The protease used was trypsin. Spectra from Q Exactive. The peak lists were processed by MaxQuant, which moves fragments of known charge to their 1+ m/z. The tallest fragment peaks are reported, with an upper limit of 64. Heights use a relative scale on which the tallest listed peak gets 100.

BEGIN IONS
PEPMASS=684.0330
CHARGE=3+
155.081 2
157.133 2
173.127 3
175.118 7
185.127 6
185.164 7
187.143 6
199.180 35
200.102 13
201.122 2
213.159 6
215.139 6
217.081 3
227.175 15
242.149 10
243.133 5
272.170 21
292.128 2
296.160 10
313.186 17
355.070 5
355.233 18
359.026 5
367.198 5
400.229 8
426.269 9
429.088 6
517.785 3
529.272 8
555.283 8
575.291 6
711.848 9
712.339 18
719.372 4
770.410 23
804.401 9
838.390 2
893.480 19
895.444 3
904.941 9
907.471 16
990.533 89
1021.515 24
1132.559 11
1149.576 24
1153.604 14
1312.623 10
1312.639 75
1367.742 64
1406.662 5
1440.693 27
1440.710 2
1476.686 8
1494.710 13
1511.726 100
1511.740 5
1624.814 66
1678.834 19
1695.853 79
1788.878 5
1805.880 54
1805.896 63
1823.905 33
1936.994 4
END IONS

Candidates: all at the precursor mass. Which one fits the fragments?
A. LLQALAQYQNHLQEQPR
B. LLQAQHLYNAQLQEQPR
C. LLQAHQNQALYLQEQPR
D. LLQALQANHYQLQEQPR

Chosen: A (LLQALAQYQNHLQEQPR).

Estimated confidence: high, 99%
Fragment matches: 157.133 is internal AL-CO, 175.118 is y1, 185.127 is internal AL, 199.180 is a2, 200.102 is internal QA, 227.175 is b2, 242.149 is internal LQ, 272.170 is y2, 292.128 is internal QY, 313.186 is internal LQA, 355.233 is b3, 400.229 is y3, 426.269 is b4, 529.272 is y4, 575.291 is y9^2, 711.848 is y11-H2O^2, 712.339 is y11-NH3^2, 770.410 is y6, 804.401 is y13-NH3^2, 907.471 is y7, 1021.515 is y8, 1149.576 is y9, 1312.639 is y10, 1440.693 is y11, 1494.710 is y12-NH3, 1511.740 is y12, 1624.814 is y13, 1678.834 is y14-NH3, 1695.853 is y14, 1805.896 is y15-H2O, 1823.905 is y15, 1936.994 is y16